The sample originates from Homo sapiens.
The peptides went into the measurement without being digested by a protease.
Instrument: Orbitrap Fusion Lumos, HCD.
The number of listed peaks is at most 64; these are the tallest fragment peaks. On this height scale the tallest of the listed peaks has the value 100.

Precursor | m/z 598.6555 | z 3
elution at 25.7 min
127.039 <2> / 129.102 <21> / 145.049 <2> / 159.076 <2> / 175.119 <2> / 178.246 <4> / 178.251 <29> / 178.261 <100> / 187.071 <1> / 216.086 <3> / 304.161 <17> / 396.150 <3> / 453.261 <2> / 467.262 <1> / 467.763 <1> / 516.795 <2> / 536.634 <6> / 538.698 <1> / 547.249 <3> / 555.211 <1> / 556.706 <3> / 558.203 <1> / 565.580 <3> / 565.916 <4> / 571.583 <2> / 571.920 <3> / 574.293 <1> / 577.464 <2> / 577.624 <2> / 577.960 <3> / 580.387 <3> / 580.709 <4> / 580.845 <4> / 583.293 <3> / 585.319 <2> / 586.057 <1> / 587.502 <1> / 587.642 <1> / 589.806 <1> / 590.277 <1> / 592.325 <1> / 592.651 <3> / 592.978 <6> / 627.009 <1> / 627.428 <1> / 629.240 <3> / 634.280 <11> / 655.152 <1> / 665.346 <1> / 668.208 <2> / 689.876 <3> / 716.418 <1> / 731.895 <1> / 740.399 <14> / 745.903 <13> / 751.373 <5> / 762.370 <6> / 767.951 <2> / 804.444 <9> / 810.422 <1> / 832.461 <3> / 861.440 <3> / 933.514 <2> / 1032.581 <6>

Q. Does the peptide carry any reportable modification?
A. No modifications to list.

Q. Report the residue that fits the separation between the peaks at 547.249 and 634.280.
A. With a residue mass of 87.032, serine (S) matches the gap of 87.031.

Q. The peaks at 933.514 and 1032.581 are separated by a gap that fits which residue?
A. The gap amounts to 99.067; the matching residue is valine (V) at residue mass 99.068.

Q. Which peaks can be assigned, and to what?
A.
ion	m/z
a2	159.076
y1	175.119
b2	187.071
y2	304.161
b8^2+	467.262
b8^2+ 13C	467.763
b9^2+	516.795
y13^3+	536.634
y4	547.249
b10^2+	580.845
precursor-18^3+	592.651
precursor-17^3+	592.978
y5	634.280
y11^2+	689.876
y12^2+	740.399
b13^2+	745.903
y6	762.370
y13^2+	804.444
b14^2+	810.422
y7	861.440
b8	933.514
b9	1032.581

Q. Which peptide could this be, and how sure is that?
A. GEKTFRTLVKSQDER (confidence 99%)